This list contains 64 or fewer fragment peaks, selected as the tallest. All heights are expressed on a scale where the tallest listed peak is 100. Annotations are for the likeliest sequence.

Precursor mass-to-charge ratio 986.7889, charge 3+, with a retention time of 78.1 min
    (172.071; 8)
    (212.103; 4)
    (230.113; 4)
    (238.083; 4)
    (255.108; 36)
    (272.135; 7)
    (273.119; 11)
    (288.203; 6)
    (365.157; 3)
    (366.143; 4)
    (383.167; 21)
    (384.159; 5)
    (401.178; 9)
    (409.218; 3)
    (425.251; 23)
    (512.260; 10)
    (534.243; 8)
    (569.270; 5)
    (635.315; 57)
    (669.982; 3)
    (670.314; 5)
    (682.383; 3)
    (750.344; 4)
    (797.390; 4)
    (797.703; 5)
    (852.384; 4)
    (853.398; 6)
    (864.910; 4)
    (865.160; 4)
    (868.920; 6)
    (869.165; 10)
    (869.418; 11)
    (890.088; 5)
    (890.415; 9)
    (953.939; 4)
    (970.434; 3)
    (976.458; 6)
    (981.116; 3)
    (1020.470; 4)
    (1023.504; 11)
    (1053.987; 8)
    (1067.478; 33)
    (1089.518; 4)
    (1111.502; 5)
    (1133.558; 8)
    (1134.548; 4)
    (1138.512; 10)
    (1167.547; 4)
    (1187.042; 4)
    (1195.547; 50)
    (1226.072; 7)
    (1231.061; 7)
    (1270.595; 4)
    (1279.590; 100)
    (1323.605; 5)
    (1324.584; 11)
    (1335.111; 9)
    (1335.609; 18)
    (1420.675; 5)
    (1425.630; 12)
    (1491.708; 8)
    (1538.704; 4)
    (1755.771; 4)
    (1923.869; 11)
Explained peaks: {"y3": 409.218, "y5": 635.315, "y6": 750.344, "y8": 970.434, "y9": 1067.478, "y9++": 534.243, "y10": 1138.512, "y12": 1324.584, "y13": 1425.630, "y14": 1538.704, "y18++": 953.939, "y20++": 1053.987, "y21++": 1111.502, "y23++": 1195.547, "y24++": 1231.061, "y25++": 1279.590, "b2": 172.071, "b3": 273.119, "b4": 401.178, "b6": 569.270, "b9": 852.384, "y23-NH3++": 1187.042, "y25-H2O++": 1270.595, "y26-NH3++": 1335.111, "b3-H2O": 255.108, "b4-H2O": 383.167, "p-NH3+++": 981.116, "TQ-H2O internal": 212.103, "TQ internal": 230.113, "y26-NH3++ 13C": 1335.609}
Best hit: NGTQPAPADTVSSGHITGEAPGYDPEYAR
Match confidence: secure
Other contenders: n/a
Molecular formula: C126H188N36O47
Error: +0.7 ppm
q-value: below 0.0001
Protein: Glutamate synthase-related protein (WMQ36_09415, A0ABV1D7V6)
Residues: 75-103
Protein's organism: Enterocloster hominis
Measured neutral mass: 2957.345 Da
Order not shown by the fragments: N1-G2, P7-A8, T10-V11, S12-H15, G18-E19, G22-Y23, P25-E26, Y27-R29

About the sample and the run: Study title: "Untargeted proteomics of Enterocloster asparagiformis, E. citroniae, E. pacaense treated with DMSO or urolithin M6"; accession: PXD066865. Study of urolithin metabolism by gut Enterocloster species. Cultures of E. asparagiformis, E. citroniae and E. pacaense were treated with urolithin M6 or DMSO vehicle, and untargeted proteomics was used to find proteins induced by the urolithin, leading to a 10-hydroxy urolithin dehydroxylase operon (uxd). Conditions of this sample: material: cell lysate; treatment: vehicle (DMSO); time: 4 h. Protein digestion was performed with trypsin. The mass spectrometer used for acquisition was Orbitrap Fusion.